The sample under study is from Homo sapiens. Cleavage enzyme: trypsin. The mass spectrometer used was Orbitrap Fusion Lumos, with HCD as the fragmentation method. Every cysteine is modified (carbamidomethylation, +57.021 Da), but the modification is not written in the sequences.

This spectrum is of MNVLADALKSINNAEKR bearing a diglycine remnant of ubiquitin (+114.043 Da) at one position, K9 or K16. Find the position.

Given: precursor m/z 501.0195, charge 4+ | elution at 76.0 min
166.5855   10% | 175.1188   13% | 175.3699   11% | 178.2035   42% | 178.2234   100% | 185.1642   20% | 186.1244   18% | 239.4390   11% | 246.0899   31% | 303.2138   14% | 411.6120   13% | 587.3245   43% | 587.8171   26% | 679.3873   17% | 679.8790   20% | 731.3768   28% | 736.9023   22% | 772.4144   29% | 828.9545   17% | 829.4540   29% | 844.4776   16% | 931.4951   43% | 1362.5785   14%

The modification is on K9: MNVLADALK[GG]SINNAEKR. ion(s): y2 at 303.2138, y7 at 844.4776 and y8 at 931.4951 | fits: K9 | does not fit: K16.

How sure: very strong
Peak assignments: 175.1188 y1; 303.2138 y2; 731.3768 y6; 844.4776 y7; 931.4951 y8; 587.3245 y9++; 679.3873 y11++; 736.9023 y12++; 772.4144 y13++; 828.9545 y14++; 246.0899 b2; 829.4540 y14++ 13C